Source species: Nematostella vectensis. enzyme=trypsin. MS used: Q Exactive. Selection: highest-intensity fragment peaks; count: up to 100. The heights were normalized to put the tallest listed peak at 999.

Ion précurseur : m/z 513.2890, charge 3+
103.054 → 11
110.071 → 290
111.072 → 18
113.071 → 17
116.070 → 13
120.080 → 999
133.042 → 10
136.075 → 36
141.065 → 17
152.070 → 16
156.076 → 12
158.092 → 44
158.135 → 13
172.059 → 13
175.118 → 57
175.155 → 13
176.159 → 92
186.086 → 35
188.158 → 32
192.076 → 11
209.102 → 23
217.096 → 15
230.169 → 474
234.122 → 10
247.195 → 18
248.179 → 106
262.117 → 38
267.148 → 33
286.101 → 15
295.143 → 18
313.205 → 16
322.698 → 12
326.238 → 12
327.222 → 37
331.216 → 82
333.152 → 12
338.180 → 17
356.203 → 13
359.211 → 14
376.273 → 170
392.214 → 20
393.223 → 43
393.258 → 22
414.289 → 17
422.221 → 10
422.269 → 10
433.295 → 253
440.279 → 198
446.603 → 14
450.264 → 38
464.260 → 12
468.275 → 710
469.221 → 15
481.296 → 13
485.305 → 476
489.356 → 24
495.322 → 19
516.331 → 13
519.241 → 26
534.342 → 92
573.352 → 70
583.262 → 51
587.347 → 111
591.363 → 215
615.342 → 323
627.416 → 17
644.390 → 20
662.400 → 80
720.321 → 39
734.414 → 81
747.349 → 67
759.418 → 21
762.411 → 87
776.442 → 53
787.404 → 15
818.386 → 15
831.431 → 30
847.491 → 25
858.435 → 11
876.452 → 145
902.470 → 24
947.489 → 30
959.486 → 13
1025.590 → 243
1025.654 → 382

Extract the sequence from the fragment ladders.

At charge 3+, a precursor m/z of 513.2890 gives a neutral mass of 1536.845 Da.

y ions read from the C-terminal end; the starting point is water plus a proton (19.018):
y1 376.273: +357.255 = K(+229.16)
y2 433.295: +57.022 = G
y3 534.342: +101.047 = T
y4 591.363: +57.021 = G
y5 662.400: +71.037 = A
y6 776.442: +114.042 = N
Last y ion to whole peptide (MH+): 761.41 = an unresolved gap

Reading from the N-terminal end, the b series starts at a proton (1.007):
b1 331.216: +330.209 = T with the terminal +229.16
b2 468.275: +137.059 = H
b3 615.342: +147.067 = F
b4 762.411: +147.069 = F
b5 876.452: +114.041 = N
b6 947.489: +71.037 = A

Spectrum assigned to [+229.1629]-THFFNAGTGK[+229.1629] (calc. 1536.845 Da).

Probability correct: 0.99
Annotation:
imm(F) 120.080
b2 468.275
tag ion 230.169
b3 615.342
imm(H) 110.071
y2 433.295
y4 591.363
a2 440.279
y1 376.273
b5 876.452
a3 587.347
y3 534.342
b4 762.411
b1 331.216
a4 734.414
y5 662.400
y4-18 573.352
y6 776.442
int. NA-28 158.092
int. FN 262.117
b2-18 450.264
int. NA 186.086
int. FF-28 267.148
b6 947.489
y6-17 759.418
y5-18 644.390
int. FF 295.143
y3-18 516.331
int. FNA 333.152
y5-18(2+) 322.698
b5-18 858.435
int. FN-28 234.122